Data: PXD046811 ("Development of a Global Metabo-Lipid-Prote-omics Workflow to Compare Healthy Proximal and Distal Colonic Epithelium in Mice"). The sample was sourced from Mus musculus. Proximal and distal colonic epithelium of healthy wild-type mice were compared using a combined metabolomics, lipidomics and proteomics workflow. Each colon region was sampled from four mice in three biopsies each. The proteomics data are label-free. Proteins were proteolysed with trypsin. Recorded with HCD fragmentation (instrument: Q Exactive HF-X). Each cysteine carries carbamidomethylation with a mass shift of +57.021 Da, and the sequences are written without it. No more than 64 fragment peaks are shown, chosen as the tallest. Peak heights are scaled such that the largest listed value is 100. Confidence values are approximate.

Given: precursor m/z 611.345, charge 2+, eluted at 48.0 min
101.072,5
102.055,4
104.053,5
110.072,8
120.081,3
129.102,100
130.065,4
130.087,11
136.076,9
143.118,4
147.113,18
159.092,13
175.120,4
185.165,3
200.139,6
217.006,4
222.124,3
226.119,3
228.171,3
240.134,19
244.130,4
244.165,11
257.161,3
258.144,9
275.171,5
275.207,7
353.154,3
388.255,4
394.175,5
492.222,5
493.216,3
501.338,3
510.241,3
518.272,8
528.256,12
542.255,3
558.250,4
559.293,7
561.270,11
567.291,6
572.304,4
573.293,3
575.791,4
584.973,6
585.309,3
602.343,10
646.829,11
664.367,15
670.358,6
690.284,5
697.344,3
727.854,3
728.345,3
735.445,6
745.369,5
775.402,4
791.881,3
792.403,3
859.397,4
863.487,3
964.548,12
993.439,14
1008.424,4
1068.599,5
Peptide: EKTQSFLIQK (prob. 99%)
Modified residues: none; Theoretical neutral mass: 1220.6765 Da; Backbone bonds with an ion: 7 of 9; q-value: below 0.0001; Source protein: B-cell lymphoma/leukemia 10 (Bcl10, Q9Z0H7); Location: 89-98; Protein's organism: Mus musculus; Measured neutral mass: 1220.675 Da; Residues whose order the peaks leave open: E1-K2, S5-F6
Fragment annotation: 147.113 y1, 275.171 y2, 388.255 y3, 501.338 y4, 735.445 y6, 863.487 y7, 964.548 y8, 258.144 b2, 129.102 y1-H2O, 130.087 y1-NH3, 257.161 y2-H2O, 240.134 b2-H2O, 102.055 a1, 602.343 precursor-H2O(2+), 101.072 imm. Q, 120.081 imm. F